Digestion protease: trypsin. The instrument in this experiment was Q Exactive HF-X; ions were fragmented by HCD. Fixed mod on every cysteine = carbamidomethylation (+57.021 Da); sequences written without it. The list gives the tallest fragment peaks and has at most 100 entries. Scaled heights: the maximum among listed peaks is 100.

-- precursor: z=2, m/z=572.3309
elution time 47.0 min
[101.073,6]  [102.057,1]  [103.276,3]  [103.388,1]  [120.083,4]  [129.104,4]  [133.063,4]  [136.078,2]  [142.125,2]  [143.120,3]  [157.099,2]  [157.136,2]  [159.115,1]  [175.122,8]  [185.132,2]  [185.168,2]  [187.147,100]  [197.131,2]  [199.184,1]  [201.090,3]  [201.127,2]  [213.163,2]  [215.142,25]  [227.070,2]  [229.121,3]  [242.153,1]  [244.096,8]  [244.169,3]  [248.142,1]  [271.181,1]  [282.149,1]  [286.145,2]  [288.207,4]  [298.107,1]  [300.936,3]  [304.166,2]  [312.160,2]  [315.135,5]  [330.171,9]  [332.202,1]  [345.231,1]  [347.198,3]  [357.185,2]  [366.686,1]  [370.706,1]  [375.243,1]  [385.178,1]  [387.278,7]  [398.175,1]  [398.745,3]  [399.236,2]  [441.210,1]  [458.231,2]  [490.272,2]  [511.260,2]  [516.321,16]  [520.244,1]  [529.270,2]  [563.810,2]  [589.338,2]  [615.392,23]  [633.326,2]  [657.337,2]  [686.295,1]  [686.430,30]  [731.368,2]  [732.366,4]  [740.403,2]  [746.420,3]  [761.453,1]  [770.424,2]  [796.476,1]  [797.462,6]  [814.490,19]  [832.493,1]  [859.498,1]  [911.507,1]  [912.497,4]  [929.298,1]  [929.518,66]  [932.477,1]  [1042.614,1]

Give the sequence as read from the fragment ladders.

The precursor sits at m/z 572.3309 with charge 2+, so the neutral mass is 1142.647 Da.

From a start of water plus a proton (19.018), the y ions read from the C-terminal end:
y1 175.122: +156.104 = R
y2 288.207: +113.085 = L/I
y3 387.278: +99.071 = V
y4 516.321: +129.043 = E
y5 615.392: +99.071 = V
y6 686.430: +71.038 = A
y7 814.490: +128.060 = Q
y8 929.518: +115.028 = D
y9 1042.614: +113.096 = L/I
Gap from the last y ion to MH+: 101.04 = T

Here is the b series, read from the N-terminus and starting from a proton (1.007):
b2 215.142: +214.135 = a gap (could be L/I + T, in either order)
b3 330.171: +115.029 = D
b4 458.231: +128.060 = Q
b5 529.270: +71.039 = A

The match is the peptide TLDQAVEVLR. Its calculated mass is 1142.630 Da. Note that the steps do not separate L from I.

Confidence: confident, 99%
Explained peaks:
| m/z | ion |
|---|---|
| 175.12 | y1 |
| 288.21 | y2 |
| 387.28 | y3 |
| 516.32 | y4 |
| 615.39 | y5 |
| 686.43 | y6 |
| 814.49 | y7 |
| 929.52 | y8 |
| 1042.61 | y9 |
| 215.14 | b2 |
| 330.17 | b3 |
| 458.23 | b4 |
| 529.27 | b5 |
| 271.18 | y2-NH3 |
| 796.48 | y7-H2O |
| 797.46 | y7-NH3 |
| 398.75 | y7-H2O 2+ |
| 399.24 | y7-NH3 2+ |
| 911.51 | y8-H2O |
| 912.50 | y8-NH3 |
| 197.13 | b2-H2O |
| 312.16 | b3-H2O |
| 511.26 | b5-H2O |
| 187.15 | a2 |
| 185.17 | int VL-CO |
| 201.13 | int LD-CO |
| 213.16 | int VL |
| 229.12 | int LD |
| 244.10 | int DQ |
| 315.14 | int DQA |
| 357.19 | int LDQ |
| 101.07 | imm Q |
| 102.06 | imm E |
Further peaks fit a co-eluting peptide: GVEIILTDER [z=2] - b2 157.10, b3 286.15, y2 304.17, y4 520.24, y5 633.33, y6 746.42, y7 859.50